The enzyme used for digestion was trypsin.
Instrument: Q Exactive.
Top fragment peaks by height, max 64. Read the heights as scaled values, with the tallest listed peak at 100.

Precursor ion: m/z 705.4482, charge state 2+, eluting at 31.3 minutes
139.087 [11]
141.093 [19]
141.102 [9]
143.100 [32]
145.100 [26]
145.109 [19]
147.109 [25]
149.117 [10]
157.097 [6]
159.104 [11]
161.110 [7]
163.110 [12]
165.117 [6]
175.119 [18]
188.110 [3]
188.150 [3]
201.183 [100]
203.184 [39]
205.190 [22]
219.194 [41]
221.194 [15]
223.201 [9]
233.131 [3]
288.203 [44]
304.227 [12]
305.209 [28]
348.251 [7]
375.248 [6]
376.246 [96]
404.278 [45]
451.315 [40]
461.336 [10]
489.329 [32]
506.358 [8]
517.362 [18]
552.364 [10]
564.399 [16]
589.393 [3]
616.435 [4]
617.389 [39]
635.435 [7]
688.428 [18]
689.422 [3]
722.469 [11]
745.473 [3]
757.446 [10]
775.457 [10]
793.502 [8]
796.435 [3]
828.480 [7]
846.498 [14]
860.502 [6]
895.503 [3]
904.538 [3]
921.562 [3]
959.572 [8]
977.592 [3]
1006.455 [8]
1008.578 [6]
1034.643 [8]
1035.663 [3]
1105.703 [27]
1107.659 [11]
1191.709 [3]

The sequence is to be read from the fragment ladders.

Precursor m/z 705.4482, charge 2+, neutral mass 1408.882 Da.

y series, read from the C-terminus, beginning at water plus a proton (19.018):
y1 451.315: +432.297 = K(+304.21)
y2 564.399: +113.084 = L/I
y3 635.435: +71.036 = A
y4 722.469: +87.034 = S
y5 793.502: +71.033 = A
y6 921.562: +128.060 = Q
y7 1034.643: +113.081 = L/I
What is left from the last y ion to MH+: 375.25 = A with the terminal +304.21

b ions: N-terminus first, starting mass one proton (1.007):
b1 376.246: +375.239 = A with the terminal +304.21
b2 489.329: +113.083 = L/I
b3 617.389: +128.060 = Q
b4 688.428: +71.039 = A
b5 775.457: +87.029 = S
b6 846.498: +71.041 = A
b7 959.572: +113.074 = L/I
Difference between MH+ less water and the last b ion: 432.31 = K(+304.21)

With a calculated mass of 1408.886 Da, [iTRAQ8plex]-ALQASALK[iTRAQ8plex] is the matched peptide. Note that the steps do not separate L from I.

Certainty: 99%
Peak identities:
376.246 → b(1)
451.315 → y(1)
617.389 → b(3)
489.329 → b(2)
305.209 → whole tag
688.428 → b(4)
564.399 → y(2)
846.498 → b(6)
722.469 → y(4)
461.336 → a(2)
775.457 → b(5)
757.446 → b(5)-H2O
1034.643 → y(7)
959.572 → b(7)
793.502 → y(5)
635.435 → y(3)
828.480 → b(6)-H2O
348.251 → a(1)
589.393 → a(3)
904.538 → y(6)-NH3
921.562 → y(6)